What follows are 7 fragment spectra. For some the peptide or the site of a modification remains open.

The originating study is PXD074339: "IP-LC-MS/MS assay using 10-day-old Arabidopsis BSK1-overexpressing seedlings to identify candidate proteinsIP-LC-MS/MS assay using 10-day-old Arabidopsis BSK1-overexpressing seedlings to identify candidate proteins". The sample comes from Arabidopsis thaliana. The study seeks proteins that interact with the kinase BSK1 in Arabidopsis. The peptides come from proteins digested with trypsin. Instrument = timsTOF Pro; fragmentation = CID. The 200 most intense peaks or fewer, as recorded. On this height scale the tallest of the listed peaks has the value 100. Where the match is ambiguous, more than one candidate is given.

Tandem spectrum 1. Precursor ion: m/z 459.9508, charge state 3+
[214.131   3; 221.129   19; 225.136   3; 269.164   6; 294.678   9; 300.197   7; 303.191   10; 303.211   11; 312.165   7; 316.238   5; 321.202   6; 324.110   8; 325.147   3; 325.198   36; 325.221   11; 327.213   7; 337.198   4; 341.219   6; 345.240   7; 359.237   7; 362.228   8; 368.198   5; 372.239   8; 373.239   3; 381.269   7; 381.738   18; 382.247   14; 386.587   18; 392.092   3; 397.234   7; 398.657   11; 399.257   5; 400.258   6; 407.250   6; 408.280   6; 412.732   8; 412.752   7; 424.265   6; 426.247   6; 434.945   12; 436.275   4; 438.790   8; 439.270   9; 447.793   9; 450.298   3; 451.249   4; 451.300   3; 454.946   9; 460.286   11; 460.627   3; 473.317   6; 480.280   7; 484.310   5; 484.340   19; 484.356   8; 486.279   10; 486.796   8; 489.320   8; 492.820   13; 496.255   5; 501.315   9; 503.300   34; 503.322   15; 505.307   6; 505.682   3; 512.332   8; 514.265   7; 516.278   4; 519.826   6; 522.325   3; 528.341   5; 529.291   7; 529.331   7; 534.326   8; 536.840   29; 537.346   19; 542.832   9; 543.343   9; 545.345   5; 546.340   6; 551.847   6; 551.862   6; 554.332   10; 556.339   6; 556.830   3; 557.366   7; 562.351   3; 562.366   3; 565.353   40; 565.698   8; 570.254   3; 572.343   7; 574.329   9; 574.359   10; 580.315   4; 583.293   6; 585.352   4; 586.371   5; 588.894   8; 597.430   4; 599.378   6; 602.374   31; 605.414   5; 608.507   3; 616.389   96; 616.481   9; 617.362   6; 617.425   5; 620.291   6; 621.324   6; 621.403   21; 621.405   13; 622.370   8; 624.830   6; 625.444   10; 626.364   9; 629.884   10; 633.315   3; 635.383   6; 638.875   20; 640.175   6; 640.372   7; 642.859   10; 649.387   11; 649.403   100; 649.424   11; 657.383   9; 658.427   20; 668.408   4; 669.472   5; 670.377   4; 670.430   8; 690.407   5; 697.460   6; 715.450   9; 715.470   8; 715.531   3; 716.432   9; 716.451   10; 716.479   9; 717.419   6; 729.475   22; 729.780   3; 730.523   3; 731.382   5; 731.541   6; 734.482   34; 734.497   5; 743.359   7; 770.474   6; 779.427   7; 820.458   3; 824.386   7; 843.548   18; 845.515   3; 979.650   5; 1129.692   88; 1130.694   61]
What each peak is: y4 at 503.300, y5 +I at 616.389, y6 +I at 729.475, b4 at 512.332, b5 +H at 649.387, b5++ at 325.198, b6++ +I at 381.738, b9++ +INL at 551.847, b10++ +T at 602.374, y4-NH3 at 486.279, b8-NH3++ at 486.796, b9-H2O++ at 542.832, b9-NH3++ at 543.343, a4 at 484.340, int IIN at 341.219
Possible sequences:
  RK[+57.0215]GIHIINLTR - 25%

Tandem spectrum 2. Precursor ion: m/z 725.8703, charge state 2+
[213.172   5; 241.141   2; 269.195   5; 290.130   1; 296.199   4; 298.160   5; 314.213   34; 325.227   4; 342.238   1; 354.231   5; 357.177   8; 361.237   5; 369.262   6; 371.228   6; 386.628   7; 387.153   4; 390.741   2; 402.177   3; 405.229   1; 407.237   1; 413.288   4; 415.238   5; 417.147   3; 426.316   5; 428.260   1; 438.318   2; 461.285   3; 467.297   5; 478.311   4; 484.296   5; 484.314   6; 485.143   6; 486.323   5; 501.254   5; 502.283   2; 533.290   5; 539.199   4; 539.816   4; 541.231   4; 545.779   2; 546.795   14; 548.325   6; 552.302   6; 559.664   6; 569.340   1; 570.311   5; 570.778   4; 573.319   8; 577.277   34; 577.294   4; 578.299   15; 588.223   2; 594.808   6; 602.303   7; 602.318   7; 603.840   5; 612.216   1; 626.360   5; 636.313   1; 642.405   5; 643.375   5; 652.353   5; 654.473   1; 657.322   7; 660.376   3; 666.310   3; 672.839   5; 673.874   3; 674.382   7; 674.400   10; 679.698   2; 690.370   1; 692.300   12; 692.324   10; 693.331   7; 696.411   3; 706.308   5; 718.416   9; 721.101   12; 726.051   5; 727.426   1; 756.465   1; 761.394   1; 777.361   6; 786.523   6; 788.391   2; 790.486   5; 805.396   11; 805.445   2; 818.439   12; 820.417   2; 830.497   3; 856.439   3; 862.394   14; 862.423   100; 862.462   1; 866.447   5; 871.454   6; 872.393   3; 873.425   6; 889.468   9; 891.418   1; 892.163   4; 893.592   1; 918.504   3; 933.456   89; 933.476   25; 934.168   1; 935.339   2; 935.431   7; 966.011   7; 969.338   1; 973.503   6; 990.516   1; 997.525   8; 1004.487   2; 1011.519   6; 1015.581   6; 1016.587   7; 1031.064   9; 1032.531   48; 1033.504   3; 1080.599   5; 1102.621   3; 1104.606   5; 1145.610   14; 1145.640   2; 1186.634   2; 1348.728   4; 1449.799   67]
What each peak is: y8 at 862.423, b5 at 690.370, b6 +D at 805.396, b7 +Q at 933.456, b8 +V at 1032.531, b9 +L at 1145.610, b9++ at 573.319
Possible sequences:
  FRVWTDQVLATD - 30%

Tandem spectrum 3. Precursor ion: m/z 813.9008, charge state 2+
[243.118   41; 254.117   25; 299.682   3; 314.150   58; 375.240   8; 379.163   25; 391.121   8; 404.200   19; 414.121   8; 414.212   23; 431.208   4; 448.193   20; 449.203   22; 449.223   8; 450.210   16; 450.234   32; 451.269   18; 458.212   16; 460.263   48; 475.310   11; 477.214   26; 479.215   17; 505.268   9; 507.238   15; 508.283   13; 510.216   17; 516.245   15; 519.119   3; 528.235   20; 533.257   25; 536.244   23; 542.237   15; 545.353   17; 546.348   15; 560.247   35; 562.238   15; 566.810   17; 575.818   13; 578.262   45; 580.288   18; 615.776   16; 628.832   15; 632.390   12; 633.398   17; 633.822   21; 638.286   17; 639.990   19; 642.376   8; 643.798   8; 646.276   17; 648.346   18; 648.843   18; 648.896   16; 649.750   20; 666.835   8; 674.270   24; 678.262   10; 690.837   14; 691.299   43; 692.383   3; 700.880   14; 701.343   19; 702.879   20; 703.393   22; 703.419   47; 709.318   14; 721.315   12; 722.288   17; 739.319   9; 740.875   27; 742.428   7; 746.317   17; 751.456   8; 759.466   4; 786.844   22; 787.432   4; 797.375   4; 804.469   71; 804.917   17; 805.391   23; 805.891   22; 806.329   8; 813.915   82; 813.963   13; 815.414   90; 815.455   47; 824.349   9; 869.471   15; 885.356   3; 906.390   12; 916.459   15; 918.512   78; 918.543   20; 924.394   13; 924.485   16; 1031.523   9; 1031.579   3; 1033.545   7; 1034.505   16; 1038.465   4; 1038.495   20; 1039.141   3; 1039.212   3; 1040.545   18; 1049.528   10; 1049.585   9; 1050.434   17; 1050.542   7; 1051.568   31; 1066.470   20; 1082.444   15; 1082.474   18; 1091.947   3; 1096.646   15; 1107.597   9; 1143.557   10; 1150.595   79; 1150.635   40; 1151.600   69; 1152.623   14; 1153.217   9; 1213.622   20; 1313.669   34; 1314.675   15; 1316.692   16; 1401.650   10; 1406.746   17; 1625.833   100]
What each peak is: y3 +TVR at 375.240, y5 +AV at 545.353, y6 +S at 632.390, y7 +A at 703.419, y8 +T at 804.469, y9 +N at 918.512, y11 +TM at 1150.595, y12 +Y at 1313.669, b4 at 314.150, b5 +Y at 477.214, b6 +T at 578.262, b7 +M at 709.318, b9 +NT at 924.394, b11 +AS at 1082.474, y8-NH3 at 787.432, y10-H2O at 1031.523, y15-H2O++ at 740.875, b6-H2O at 560.247, b7-H2O at 691.299, b8-NH3 at 806.329, b9-H2O at 906.390, precursor-H2O++ at 804.917, precursor-NH3++ at 805.391, int TMNT at 448.193, precursor-NH3++ isotope at 805.891, y11 isotope at 1151.600, y12 isotope at 1314.675
Possible sequences:
  [+57.0215]-AGGAYTMNTASAVTVR - 70%

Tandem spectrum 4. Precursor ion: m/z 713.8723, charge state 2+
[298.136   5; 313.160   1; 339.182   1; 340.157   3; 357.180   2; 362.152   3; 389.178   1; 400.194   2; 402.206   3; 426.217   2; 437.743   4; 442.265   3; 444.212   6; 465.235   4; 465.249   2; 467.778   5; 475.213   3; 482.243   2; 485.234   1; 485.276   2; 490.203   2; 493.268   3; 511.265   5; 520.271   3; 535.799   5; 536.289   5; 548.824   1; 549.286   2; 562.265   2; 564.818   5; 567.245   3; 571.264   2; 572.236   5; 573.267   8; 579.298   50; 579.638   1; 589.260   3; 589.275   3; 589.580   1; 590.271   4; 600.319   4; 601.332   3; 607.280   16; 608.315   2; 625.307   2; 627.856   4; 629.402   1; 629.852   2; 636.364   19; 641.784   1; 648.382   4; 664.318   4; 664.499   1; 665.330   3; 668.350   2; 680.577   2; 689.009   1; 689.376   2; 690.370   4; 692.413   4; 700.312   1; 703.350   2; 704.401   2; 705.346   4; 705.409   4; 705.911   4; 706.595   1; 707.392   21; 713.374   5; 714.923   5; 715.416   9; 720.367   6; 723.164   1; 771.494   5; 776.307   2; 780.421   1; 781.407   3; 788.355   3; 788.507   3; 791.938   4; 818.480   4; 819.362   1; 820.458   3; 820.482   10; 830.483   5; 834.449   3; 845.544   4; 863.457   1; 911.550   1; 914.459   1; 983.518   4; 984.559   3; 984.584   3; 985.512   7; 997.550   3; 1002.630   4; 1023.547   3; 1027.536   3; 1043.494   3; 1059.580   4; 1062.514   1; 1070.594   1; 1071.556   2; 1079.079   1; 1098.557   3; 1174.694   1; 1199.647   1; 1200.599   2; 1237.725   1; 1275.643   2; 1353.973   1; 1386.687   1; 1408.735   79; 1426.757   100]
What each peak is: y4 at 482.243, y5 +P at 579.298, y6 +K at 707.392, y7 +I at 820.482, y9 +SY at 1070.594, y9++ at 535.799, y10++ +E at 600.319, b3 +QVE at 357.180, b4 +S at 444.212, b5 +Y at 607.280, b6 +I at 720.367, y5-NH3 at 562.265, y6-H2O at 689.376, y6-NH3 at 690.370, b3-NH3 at 340.157, b5-H2O at 589.260, b6-NH3 at 703.350, precursor at 1426.757
Possible sequences:
  QVESYIKPSYGR - 99%
Mass error: +3.4 ppm
Organism: Arabidopsis thaliana
Cleavage: one end was not made by the enzyme
Order not fixed by the main ion series: Q1-V2, S9-R12

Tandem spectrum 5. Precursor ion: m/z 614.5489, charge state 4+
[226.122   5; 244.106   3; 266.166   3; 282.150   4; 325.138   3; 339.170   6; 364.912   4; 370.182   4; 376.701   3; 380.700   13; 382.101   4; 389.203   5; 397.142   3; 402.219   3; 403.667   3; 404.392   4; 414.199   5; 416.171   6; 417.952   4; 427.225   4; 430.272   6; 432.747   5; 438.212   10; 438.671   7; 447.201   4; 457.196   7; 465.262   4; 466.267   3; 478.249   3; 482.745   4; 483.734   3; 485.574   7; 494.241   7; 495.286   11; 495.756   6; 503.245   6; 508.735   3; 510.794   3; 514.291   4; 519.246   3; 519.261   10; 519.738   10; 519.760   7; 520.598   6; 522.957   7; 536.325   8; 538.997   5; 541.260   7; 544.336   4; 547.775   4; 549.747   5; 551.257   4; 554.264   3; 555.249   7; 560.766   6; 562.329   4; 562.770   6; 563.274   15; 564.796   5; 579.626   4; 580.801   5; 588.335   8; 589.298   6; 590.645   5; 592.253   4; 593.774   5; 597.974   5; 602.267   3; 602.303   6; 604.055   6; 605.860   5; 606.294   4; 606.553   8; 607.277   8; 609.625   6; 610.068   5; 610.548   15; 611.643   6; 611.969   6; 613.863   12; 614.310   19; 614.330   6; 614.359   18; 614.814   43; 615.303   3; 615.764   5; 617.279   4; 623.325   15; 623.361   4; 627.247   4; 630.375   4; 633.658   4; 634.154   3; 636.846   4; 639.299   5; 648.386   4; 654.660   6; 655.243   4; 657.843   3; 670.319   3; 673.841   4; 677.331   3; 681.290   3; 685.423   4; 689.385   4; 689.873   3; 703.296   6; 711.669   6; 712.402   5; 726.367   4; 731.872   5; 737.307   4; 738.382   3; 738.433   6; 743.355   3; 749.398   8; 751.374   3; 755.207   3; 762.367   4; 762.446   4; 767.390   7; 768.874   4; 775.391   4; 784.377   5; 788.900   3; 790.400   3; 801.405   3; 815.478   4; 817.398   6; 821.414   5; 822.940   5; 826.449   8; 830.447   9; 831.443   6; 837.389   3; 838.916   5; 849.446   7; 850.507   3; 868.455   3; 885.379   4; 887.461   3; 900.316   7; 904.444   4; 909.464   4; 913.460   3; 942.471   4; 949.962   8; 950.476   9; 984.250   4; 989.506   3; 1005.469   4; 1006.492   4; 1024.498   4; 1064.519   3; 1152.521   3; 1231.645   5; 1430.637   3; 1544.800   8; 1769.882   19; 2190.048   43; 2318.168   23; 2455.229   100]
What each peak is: y5 at 623.325, y6++ +H at 380.700, y7 +G at 817.398, y9 +ST at 1005.469, y9++ at 503.245, y10++ +D at 560.766, y13+++ +H[+57.0215]IQ at 519.246, y15 +TI at 1769.882, y16++ +E at 949.962, y18+++ +SF at 711.669, y19 +G at 2190.048, y20 +K at 2318.168, b2 +HK at 266.166, b9++ at 547.775, b16+++ at 611.643, b17+++ +E at 654.660, y5-NH3 at 606.294, y6-NH3 at 743.355, y9-H2O++ at 494.241
Possible sequences:
  HKGSFETIH[+57.0215]IQDSTGHEFATR - 25%
  HKGSFE[+57.0215]TIHIQDSTGHEFATR - 5%
Same sequence; the site is what is uncertain.

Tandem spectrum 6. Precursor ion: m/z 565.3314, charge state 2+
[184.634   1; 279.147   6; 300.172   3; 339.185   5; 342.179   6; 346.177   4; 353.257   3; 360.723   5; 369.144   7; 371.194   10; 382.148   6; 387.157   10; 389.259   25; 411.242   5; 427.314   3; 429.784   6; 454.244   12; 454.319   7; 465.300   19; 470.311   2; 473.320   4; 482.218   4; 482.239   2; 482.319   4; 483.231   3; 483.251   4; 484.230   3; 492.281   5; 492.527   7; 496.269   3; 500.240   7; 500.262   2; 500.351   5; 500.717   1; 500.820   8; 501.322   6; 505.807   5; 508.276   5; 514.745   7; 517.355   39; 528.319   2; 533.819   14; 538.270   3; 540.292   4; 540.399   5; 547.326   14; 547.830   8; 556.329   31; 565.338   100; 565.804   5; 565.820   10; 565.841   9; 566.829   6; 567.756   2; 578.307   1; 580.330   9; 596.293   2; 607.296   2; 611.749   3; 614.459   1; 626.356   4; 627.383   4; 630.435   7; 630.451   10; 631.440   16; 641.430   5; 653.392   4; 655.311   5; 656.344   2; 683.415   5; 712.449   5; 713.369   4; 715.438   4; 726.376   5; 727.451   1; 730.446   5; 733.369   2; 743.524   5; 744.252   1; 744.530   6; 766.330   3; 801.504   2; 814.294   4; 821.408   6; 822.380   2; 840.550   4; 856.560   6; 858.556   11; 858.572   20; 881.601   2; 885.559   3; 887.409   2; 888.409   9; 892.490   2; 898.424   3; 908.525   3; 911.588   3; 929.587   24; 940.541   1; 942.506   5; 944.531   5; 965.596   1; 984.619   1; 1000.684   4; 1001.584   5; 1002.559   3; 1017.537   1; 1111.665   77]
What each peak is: y3 +K[+57.0215]GK at 389.259, y4 +K at 517.355, y5 +I at 630.435, y6 +L at 743.524, y7 +D at 858.556, y7++ at 429.784, y8 +A at 929.587, y8++ at 465.300, y9++ +A at 500.820, b4 at 387.157, b5 +L at 500.240, b9++ at 492.281, y7-H2O at 840.550, y8-H2O at 911.588, b4-H2O at 369.144, b5-H2O at 482.239, b8-H2O at 908.525, precursor-H2O++ at 556.329, precursor++ at 565.338, y9++ isotope at 501.322, precursor++ isotope at 565.841
Possible sequences:
  EAADLIKK[+57.0215]GK - 70%

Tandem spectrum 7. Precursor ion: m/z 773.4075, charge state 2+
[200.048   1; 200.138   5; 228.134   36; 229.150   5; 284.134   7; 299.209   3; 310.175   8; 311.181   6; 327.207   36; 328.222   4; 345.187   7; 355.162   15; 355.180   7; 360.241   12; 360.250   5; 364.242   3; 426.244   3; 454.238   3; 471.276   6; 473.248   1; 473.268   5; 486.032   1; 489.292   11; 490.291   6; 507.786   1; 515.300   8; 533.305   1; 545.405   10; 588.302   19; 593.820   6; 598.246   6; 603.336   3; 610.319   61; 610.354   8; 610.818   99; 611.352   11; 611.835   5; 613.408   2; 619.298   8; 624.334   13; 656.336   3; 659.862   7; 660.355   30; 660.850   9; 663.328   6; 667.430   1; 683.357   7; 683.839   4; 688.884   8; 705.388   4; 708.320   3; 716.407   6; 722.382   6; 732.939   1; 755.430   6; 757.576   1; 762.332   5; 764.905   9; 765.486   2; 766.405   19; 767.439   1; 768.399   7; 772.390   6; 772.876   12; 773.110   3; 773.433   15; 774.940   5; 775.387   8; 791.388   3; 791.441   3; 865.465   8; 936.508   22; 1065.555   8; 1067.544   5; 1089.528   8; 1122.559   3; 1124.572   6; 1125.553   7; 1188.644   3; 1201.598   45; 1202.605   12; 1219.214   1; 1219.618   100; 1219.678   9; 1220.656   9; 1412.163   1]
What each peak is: y2 +K[+57.0215]R at 360.241, y3 +E at 489.292, y4 +N at 603.336, y5 +Y at 766.405, y6 +V at 865.465, y7 +A at 936.508, y8 +E at 1065.555, y9 +G at 1122.559, y10 +P at 1219.618, b2 +NL at 228.134, b3 +V at 327.207, b6 +PGE at 610.319, y3-H2O at 471.276, y10-H2O at 1201.598, b3-NH3 at 310.175, a2 at 200.138, a3 at 299.209, precursor-NH3++ at 764.905, int PGEAV at 454.238, y3 isotope at 490.291, y10-H2O isotope at 1202.605
Possible sequences:
  NLVPGEAVYNEK[+57.0215]R - 70%